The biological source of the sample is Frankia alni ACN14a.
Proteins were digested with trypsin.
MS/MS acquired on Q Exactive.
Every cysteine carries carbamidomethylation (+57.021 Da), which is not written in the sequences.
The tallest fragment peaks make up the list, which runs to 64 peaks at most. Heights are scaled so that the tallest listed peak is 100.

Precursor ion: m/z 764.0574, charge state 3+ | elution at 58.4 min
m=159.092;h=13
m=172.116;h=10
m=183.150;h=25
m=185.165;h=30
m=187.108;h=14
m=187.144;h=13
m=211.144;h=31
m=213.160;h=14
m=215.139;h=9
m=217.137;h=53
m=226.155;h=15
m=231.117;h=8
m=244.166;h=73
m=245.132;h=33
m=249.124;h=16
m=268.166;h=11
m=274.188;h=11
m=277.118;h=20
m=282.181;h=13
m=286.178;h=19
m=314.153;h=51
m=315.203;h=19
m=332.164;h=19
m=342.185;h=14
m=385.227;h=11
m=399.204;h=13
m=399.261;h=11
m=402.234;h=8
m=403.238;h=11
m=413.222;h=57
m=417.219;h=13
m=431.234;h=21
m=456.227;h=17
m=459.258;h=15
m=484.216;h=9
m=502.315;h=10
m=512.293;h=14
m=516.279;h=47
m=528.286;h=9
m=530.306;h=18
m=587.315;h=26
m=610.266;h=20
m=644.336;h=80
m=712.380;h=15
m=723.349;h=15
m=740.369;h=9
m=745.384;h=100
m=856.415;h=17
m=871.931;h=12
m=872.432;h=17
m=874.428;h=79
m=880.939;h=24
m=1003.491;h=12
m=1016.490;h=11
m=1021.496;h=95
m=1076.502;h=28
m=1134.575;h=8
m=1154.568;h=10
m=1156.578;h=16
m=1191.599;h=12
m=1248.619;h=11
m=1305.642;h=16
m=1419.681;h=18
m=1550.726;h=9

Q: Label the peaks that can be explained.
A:
y2 +PK	244.166
y3 +A	315.203
y4 +S	402.234
y5 +G	459.258
y6 +G	516.279
y7 +A	587.315
y8 +G	644.336
y9 +T	745.384
y10 +E	874.428
y11 +F	1021.496
y12 +L	1134.575
y13 +G	1191.599
y14 +G	1248.619
y15 +G	1305.642
y16 +N	1419.681
y17 +M	1550.726
y19^2 +PL	880.939
b2 +ML	245.132
b3 +S	332.164
b4 +V	431.234
b5 +V	530.306
b12	1156.578
y2-18	226.155
y10-18	856.415
y11-18	1003.491
y19-18^2	871.931
b3-18	314.153
b4-18	413.222
b5-18	512.293
a2	217.137
a4	403.238
int PL-28	183.150
int SV	187.108
int PL	211.144
int FE-28	249.124
int SVV-18	268.166
int FE	277.118
int SVV	286.178
int PLM	342.185
int LSVV	399.261
int PLMN	456.227
y19-18^2 M+1	872.432

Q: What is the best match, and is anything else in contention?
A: MLSVVPLMNGGGLFETGAGGSAPK
Confidence in the match: 99%

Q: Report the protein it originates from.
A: Isocitrate dehydrogenase [NADP] (icd, Q0RKL6), residues 563 to 586.

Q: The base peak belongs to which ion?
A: The ion y9 gives the peak at m/z 745.384; it corresponds to the last 9 residues (TGAGGSAPK), charge 1+.

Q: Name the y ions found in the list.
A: y2, y3, y4, y5, y6, y7, y8, y9, y10, y11, y12, y13, y14, y15, y16, y17 and y19.